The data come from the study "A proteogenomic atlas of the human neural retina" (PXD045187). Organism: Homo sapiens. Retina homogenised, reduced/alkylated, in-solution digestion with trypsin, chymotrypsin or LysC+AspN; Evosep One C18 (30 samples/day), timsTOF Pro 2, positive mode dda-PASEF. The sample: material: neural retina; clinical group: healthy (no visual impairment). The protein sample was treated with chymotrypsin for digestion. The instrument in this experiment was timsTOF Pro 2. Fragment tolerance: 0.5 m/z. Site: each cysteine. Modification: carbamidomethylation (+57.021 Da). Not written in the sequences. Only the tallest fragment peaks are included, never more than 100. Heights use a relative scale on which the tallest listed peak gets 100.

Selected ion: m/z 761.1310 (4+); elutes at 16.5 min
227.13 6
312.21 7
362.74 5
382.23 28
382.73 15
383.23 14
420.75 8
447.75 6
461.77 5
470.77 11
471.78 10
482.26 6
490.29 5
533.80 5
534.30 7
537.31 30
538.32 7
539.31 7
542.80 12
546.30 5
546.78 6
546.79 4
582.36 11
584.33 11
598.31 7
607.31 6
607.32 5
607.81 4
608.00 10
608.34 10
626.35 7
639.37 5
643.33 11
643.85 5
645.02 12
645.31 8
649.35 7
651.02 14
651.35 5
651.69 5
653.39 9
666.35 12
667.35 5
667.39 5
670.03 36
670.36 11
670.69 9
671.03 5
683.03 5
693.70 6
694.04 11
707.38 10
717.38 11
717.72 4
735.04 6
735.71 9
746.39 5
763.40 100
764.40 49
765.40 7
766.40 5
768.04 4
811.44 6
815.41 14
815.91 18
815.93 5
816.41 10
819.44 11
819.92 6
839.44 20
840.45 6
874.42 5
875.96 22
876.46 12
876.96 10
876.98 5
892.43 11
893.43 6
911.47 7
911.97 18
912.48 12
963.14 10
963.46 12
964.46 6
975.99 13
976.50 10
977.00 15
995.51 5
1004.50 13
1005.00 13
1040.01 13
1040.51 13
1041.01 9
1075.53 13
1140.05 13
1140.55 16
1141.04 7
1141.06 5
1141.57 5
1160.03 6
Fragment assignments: 312.21 y2 +RH | 537.31 y4 +PQ | 666.35 y5 +E | 763.40 y6 +P | 382.23 y6^2+ | 892.43 y7 +E | 963.46 y8 +A | 815.41 y16^2+ | 582.36 b6 | 653.39 b7 +A | 839.44 b9 +AD | 470.77 b10^2+ +T | 542.80 b12^2+ +GS | 819.44 b18^2+ | 875.96 b19^2+ +L | 911.97 b20^2+ +A | 608.34 b20^3+ | 975.99 b21^2+ +E | 1005.00 b22^2+ +G | 670.03 b22^3+ | 1040.01 b23^2+ +A | 1075.53 b24^2+ +A | 1140.55 b25^2+ +E | 649.35 y5-NH3 | 874.42 y7-H2O | 538.32 y4 13C | 667.35 y5 13C | 764.40 y6 13C | 840.45 b9 13C | 893.43 y7 13C | 964.46 y8 13C
Likeliest peptide: RLGPASAADTGSEAKPGALAEGAAEPEPQRH (almost certain, 99%)
Modifications: none; Elemental formula: C127H205N41O46; Error: -0.4 ppm; Explained intensity: 50%; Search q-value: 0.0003; Measured neutral mass: 3040.495 Da; Order taken from the database: R1-S6, A8-D9, G11-S12, E13-K15, P16-A18, P28-Q29, R30-H31